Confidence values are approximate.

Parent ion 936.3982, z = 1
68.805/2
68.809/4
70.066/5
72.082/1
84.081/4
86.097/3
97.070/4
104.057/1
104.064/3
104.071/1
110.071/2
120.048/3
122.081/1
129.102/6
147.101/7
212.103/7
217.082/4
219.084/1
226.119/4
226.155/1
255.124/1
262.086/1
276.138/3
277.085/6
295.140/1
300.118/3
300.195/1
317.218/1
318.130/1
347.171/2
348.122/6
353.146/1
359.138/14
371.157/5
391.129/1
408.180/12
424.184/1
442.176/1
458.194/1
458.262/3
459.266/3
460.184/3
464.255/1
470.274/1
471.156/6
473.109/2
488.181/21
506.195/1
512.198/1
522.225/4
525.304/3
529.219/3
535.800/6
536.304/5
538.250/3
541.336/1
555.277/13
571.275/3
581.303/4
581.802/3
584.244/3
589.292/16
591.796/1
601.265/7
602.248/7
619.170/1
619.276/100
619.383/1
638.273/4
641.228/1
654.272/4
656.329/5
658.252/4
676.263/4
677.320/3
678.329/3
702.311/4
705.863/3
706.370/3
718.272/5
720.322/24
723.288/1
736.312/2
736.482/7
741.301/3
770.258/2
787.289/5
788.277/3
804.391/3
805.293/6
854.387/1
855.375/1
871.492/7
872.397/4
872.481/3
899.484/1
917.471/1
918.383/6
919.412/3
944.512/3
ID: SETPNM[Oxidation]EL 99%
Modifications: oxidation on M6; Precursor mass error: +0.3 ppm; Bonds covered: 5 of 7; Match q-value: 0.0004; Taxon: Homo sapiens; Measured neutral mass: 935.391 Da; Order not fixed by the main ion series: S1-E2, E7-L8
Annotation: 70.066 (imm P), 86.097 (imm L/I), 212.103 (int. PN), 217.082 (b2), 262.086 (int. NM[Oxidation]), 277.085 (int. M[Oxidation]E), 318.130 (b3), 359.138 (int. PNM[Oxidation]), 391.129 (int. NM[Oxidation]E), 408.180 (y3), 460.184 (int. TPNM[Oxidation]), 488.181 (int. PNM[Oxidation]E), 512.198 (b5-NH3), 522.225 (y4), 529.219 (b5), 555.277 (y5-CH4SO), 601.265 (y5-H2O), 602.248 (y5-NH3), 619.276 (y5), 656.329 (y6-CH4SO), 658.252 (b6-H2O), 676.263 (b6), 702.311 (y6-H2O), 720.322 (y6), 741.301 (b7-CH4SO), 787.289 (b7-H2O), 788.277 (b7-NH3), 872.397 (parent-CH4SO), 918.383 (parent-H2O)

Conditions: Organism: Homo sapiens. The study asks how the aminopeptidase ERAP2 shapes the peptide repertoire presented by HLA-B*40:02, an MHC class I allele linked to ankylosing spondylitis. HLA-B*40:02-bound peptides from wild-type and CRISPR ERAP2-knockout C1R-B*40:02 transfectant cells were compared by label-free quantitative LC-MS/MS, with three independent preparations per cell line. The sample: strain: HMy2.C1R transfected with HLA-B*40:02; material: B lymphoblastoid cells; extract: HLA class I-bound peptides (W6/32 immunoaffinity, acid elution). Protease digestion: not performed. Acquisition: HCD on Q Exactive.